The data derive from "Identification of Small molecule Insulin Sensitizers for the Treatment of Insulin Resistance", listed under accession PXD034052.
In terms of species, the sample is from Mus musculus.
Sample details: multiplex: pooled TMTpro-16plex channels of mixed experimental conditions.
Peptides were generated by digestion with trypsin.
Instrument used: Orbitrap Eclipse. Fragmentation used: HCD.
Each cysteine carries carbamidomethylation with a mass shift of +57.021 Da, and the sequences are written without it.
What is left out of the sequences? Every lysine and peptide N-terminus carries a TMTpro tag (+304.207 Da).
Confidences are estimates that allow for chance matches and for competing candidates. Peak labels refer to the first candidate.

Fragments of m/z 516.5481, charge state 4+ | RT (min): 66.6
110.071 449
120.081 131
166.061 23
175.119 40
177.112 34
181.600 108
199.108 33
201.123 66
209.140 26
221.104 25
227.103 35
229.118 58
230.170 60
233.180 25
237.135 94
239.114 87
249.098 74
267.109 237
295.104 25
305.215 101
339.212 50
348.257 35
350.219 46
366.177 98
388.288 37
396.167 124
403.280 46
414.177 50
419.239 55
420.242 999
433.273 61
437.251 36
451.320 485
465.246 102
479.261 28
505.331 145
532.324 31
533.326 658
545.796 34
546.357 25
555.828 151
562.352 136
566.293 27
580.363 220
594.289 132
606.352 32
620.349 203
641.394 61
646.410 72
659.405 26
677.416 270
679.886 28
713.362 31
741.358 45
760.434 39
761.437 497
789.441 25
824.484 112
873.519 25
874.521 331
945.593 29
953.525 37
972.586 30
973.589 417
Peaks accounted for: y(1) +K = 451.320, y(2) +E = 580.363, y(3) +P = 677.416, y(3)(2+) = 339.212, y(4) +F = 824.484, y(5) +E = 953.525, y(6)(2+) +H = 545.796, b(1) +D = 420.242, b(2) +I = 533.326, b(3) +L = 646.410, b(4) +D = 761.437, b(5) +L = 874.521, b(6) +V = 973.589, b(7)(2+) +H = 555.828, b(8)(2+) +E = 620.349, y(2)-18 = 562.352, y(3)-18 = 659.405, a(2) = 505.331, a(6) = 945.593, int(PE-28) = 199.108, int(LD-28) = 201.123, int(VH-28) = 209.140, int(PE) = 227.103, int(LD) = 229.118, int(VH) = 237.135, int(HE-28) = 239.114, int(HE-18) = 249.098, int(HE) = 267.109, int(LVH) = 350.219, int(VHE) = 366.177, int(HEF-18) = 396.167, int(HEF) = 414.177, int(DLVH) = 465.246, int(LVHE) = 479.261, imm. H = 110.071, imm. F = 120.081, whole tag = 305.215
Peptide matches:
1. DILDLVHEFPEK [secure]
Chemical formula: C83[13C]14H153N17[15N]4O27
Explained intensity: 85%
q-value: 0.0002
Protein match: Oxidoreductase NAD-binding domain-containing protein 1 (Oxnad1, Q8VE38)
Protein positions: 226-237
Protein's organism: Mus musculus
Precursor neutral mass: 2062.163 Da